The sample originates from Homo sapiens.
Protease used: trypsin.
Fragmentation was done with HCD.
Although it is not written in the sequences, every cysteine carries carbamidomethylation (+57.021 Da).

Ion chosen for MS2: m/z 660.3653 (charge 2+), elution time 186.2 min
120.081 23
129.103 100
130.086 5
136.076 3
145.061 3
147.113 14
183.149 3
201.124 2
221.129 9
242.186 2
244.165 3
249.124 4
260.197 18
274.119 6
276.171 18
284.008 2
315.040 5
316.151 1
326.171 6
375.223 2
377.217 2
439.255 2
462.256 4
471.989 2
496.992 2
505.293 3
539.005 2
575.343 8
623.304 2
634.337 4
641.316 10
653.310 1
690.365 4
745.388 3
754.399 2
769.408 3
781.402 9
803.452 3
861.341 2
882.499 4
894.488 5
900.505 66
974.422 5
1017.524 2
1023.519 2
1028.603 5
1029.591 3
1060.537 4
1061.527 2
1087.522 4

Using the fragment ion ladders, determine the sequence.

Given a precursor m/z of 660.3653 and a charge of 2+, the neutral mass equals 1318.716 Da.

y series, read from the C-terminus, starting from water plus a proton (19.018):
y1 147.113: +128.095 = K
y2 260.197: +113.084 = L/I
y3 375.223: +115.026 = D
y4 462.256: +87.033 = S
y5 575.343: +113.087 = L/I
y6 690.365: +115.022 = D
y7 803.452: +113.087 = L/I
y8 900.505: +97.053 = P
y9 1028.603: +128.098 = K
Interval from the last y ion to the full peptide (MH+): 291.12 = maybe Q + Y; order not shown

b ions: N-terminus first, starting mass one proton (1.007):
b? 145.061: +144.054 = maybe G + S; order not shown
b? 745.388: +600.327 = a gap, left open
b? 1060.537: +315.149 = a gap, left open
From the end of the b ladder to the whole peptide (MH+, less water): 241.18 = maybe K + L/I; order not shown

From b 145.061, y 1028.603 and the neutral mass: 147.07 = F

These steps get as far as {144.054}FKPLDLSDLK, leaving the gaps open. L stands for leucine or isoleucine, which have the same mass.

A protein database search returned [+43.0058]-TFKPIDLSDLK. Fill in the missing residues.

144.054 = [+43.0058]-T (calculated 144.053)
Whole peptide: calculated 1318.713 Da, measured 1318.716.

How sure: secure
Ions assigned: imm. F at 120.081 | y1-H2O at 129.103 | y1-NH3 at 130.086 | b1 at 145.061 | y1 at 147.113 | internal LS at 201.124 | y2-H2O at 242.186 | y2 at 260.197 | b2-H2O at 274.119 | internal FK at 276.171 | internal DLS at 316.151 | internal PID at 326.171 | y3 at 375.223 | internal PIDL at 439.255 | y4 at 462.256 | y5 at 575.343 | internal PIDLSD at 641.316 | y6 at 690.365 | b6 at 745.388 | y7 at 803.452 | y8-H2O at 882.499 | y8 at 900.505 | y9 at 1028.603 | b9 at 1060.537